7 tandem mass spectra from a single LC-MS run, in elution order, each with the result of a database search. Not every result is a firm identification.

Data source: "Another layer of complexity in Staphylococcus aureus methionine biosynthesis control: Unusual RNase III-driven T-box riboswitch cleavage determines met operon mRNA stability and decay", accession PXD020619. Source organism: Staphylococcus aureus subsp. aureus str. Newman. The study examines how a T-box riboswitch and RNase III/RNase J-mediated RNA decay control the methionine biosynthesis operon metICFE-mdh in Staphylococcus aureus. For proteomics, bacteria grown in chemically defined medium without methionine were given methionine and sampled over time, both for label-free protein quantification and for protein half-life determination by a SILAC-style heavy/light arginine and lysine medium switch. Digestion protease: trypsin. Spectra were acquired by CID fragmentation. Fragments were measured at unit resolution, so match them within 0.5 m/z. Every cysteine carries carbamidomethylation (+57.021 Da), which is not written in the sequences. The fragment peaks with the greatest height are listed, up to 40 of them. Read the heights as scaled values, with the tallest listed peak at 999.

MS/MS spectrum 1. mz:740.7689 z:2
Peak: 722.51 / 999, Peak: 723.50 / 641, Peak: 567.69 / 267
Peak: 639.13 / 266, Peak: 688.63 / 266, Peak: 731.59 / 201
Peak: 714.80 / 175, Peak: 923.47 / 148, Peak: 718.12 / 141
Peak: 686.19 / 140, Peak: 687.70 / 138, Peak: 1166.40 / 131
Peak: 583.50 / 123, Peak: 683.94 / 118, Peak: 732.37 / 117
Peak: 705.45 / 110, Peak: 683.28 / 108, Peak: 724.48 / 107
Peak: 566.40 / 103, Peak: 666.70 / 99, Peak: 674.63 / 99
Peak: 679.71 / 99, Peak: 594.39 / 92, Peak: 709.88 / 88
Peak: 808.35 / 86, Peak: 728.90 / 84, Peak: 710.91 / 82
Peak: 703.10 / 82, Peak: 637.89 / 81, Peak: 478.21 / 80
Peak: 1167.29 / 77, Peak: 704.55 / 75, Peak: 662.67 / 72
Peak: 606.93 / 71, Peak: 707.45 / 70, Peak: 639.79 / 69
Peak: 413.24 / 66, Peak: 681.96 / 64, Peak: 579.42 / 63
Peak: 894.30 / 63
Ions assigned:
579.42 → y6
808.35 → y8 +ND
923.47 → y9 +D
1166.40 → y11 +DQ
683.28 → y13^2 +AQ
413.24 → b4-NH3
1167.29 → y11 isotope
Proposed peptide: DAQDQDNDDHGGGH
Match confidence: 90%
Chemical formula: C55H77N21O28
Explained intensity: 11%
Protein's organism: Staphylococcus aureus

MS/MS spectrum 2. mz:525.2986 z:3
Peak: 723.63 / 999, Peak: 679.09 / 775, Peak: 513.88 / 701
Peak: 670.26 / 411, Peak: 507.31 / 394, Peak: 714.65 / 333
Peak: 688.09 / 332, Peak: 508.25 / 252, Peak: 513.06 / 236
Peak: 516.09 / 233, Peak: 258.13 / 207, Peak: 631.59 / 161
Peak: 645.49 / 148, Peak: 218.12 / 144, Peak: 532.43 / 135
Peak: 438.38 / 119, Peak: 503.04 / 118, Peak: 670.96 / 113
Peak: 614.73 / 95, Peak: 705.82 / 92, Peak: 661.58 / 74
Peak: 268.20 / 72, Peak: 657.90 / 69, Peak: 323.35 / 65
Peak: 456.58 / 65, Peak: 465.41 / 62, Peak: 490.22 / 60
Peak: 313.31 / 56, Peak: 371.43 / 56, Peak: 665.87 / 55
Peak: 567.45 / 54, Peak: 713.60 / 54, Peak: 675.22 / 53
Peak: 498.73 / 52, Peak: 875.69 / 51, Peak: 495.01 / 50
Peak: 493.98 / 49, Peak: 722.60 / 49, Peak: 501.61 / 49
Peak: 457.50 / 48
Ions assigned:
218.12 → y2 +AK
532.43 → y5 +GKE
645.49 → y6 +L
323.35 → y6^2
875.69 → y8 +TE
438.38 → y8^2
503.04 → y9^2 +E
567.45 → y10^2 +E
631.59 → y11^2 +K
688.09 → y12^2 +I
723.63 → y13^2 +A
313.31 → b3 +KAI
465.41 → b8^2
614.73 → b11^2 +LGK
679.09 → b12^2 +E
714.65 → b13^2 +A
493.98 → y9-H2O^2
513.06 → b9-H2O^2
705.82 → b13-H2O^2 or b13-NH3^2
Proposed peptide: KAIKEETELGKEAK
Match confidence: 99%
Chemical formula: C68H120N18O24
Explained intensity: 56%
Protein's organism: Staphylococcus aureus

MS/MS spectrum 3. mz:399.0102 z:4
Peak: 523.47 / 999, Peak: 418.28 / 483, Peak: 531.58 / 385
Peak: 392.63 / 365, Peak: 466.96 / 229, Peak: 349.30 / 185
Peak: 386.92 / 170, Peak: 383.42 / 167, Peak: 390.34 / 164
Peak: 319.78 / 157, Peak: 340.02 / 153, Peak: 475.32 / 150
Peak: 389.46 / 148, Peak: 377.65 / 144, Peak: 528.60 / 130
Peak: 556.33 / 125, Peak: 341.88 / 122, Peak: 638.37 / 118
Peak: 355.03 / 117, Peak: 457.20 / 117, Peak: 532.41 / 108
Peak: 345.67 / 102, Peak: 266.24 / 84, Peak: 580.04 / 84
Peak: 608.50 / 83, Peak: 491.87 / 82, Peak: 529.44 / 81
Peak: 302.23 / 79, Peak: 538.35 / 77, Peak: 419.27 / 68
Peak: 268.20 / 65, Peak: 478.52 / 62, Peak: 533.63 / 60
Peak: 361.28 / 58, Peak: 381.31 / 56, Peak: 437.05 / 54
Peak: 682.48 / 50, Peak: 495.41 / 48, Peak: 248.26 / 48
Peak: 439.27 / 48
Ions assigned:
248.26 → y2 +TK
361.28 → y3 +I
418.28 → y4 +G
266.24 → y5^2 +L
437.05 → y13^3
377.65 → b7^2
475.32 → b9^2 +PV
392.63 → b11^3 +LL
268.20 → b2-NH3
531.58 → y5 or b10^2
419.27 → y4 isotope
Proposed peptide: KRPATAKPVLLGITK
Match confidence: 99%
Chemical formula: C73H133N21O18
Explained intensity: 32%
Protein's organism: Staphylococcus aureus

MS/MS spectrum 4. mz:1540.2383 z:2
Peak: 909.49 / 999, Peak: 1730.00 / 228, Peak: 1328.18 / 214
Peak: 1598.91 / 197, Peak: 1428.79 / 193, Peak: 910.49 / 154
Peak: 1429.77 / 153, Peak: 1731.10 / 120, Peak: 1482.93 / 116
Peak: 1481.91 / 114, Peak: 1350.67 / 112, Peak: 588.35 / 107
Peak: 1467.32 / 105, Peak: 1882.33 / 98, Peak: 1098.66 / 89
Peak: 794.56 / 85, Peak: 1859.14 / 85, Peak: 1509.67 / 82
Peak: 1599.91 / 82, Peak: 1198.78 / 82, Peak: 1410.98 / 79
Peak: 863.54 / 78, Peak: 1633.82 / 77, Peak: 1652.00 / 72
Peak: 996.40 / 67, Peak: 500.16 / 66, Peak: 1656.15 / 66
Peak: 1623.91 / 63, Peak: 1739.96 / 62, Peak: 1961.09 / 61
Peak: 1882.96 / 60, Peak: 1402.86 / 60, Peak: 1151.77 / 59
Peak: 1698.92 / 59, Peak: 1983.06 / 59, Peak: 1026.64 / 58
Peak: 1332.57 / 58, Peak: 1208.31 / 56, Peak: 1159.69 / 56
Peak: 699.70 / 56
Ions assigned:
588.35 → y6
863.54 → y8 +QF
1026.64 → y9 +Y
1198.78 → y11 +TA
1428.79 → y13 +TE
1598.91 → y15 +GL
1730.00 → y16 +M
1859.14 → y17 +E
500.16 → b5
794.56 → b7 +FF
909.49 → b8 +D
1350.67 → b12
1481.91 → b13 +M
1652.00 → b15 +GL
1983.06 → b18 +TET
1467.32 → b27^2
1208.31 → y22-H2O^2
1332.57 → b12-H2O
1633.82 → b15-H2O
1623.91 → a15
910.49 → b8 isotope
1429.77 → y13 isotope
1482.93 → b13 isotope
1599.91 → y15 isotope
1731.10 → y16 isotope
Proposed peptide: GKENAFFDPNTEMGLTETAYQFTAGVLK
Match confidence: 99%
Chemical formula: C138H207N33O45S
Explained intensity: 75%

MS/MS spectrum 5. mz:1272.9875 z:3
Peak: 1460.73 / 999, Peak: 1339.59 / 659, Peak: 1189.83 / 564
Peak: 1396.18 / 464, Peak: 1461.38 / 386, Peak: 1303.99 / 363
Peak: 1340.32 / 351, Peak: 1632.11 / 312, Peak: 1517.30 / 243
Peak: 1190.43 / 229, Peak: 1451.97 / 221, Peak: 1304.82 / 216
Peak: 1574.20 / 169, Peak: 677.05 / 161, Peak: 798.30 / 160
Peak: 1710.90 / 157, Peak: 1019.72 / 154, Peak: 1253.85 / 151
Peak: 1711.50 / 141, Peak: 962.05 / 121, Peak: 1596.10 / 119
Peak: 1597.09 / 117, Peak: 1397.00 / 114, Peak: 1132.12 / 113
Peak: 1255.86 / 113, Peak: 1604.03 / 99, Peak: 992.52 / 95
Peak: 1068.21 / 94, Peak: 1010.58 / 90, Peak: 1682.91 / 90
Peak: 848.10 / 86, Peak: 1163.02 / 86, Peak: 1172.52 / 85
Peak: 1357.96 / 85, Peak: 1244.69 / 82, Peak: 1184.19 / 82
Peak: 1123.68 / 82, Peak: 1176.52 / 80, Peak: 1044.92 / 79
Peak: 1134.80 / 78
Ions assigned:
1255.86 → y12
677.05 → y13^2 +P
1010.58 → y20^2
1303.99 → y25^2
1339.59 → y26^2 +A
1396.18 → y27^2 +L
1460.73 → y28^2 +E
1517.30 → y29^2 +I
1574.20 → y30^2 +N
1710.90 → y33^2 +GTD
1176.52 → b22^2
1134.80 → y33-H2O^3
Proposed peptide: SYFGTDNIELATQDEIVNLVGANPGSLGPVIDKEIK
Match confidence: 90%
Chemical formula: C169H270N42O58
Explained intensity: 44%
Protein's organism: Staphylococcus aureus

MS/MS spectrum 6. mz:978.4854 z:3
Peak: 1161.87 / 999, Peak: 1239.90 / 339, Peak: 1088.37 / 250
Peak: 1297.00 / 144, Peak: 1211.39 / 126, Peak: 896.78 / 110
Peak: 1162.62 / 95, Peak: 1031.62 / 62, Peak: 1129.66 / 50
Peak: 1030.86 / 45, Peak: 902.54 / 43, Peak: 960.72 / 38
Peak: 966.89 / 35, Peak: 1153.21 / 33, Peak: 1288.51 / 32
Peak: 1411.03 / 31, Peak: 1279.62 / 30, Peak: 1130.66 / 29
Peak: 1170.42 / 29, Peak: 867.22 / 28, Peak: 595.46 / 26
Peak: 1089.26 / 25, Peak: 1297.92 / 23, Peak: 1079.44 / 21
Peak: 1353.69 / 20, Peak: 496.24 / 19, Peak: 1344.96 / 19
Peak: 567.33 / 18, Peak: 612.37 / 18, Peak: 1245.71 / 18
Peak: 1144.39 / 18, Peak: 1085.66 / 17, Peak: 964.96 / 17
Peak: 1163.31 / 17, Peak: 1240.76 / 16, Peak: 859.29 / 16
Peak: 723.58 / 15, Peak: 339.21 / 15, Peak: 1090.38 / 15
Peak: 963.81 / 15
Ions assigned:
1129.66 → y9
867.22 → y15^2
1030.86 → y18^2 +DNV
1088.37 → y19^2 +N
1161.87 → y20^2 +F
1211.39 → y21^2 +V
1239.90 → y22^2 +G
1297.00 → y23^2 +N
902.54 → y24^3 +L
1411.03 → y25^2 +D
612.37 → b6
896.78 → y24-H2O^3 or y24-NH3^3
1130.66 → y9 isotope
Proposed peptide: IDLNGVFNDNVDATTSKPFFLEFMAK
Match confidence: 90%
Chemical formula: C134H201N31O41S
Explained intensity: 76%
Protein's organism: Staphylococcus aureus

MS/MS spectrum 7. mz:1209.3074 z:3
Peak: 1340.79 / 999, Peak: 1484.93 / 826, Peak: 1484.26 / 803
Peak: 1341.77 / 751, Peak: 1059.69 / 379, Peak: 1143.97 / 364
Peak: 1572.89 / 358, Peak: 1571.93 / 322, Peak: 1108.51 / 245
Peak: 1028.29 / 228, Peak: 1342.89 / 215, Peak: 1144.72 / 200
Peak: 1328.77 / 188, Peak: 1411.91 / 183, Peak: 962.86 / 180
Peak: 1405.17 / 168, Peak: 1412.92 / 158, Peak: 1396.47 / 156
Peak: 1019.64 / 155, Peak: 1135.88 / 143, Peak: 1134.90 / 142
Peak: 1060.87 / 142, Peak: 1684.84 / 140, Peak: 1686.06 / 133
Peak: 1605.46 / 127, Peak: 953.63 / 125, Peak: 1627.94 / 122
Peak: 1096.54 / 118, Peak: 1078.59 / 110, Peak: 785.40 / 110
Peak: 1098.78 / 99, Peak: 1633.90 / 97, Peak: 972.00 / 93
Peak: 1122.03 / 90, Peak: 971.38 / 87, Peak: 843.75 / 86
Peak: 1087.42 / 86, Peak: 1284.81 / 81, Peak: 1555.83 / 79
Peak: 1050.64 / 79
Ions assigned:
1059.69 → y10
1340.79 → y13 +PAI
1411.91 → y14 +A
1571.93 → y15 +C
1484.26 → y28^2
1122.03 → y32^3
1028.29 → b19^2
1108.51 → b20^2 +C
1143.97 → b21^2 +A
1405.17 → b26^2
953.63 → b9-H2O
1060.87 → y10 isotope
1341.77 → y13 isotope
1412.92 → y14 isotope
1572.89 → y15 isotope
Proposed peptide: DFVNALPTLPDSKEVESVICAPAIQLDALTTAVK
Match confidence: 60%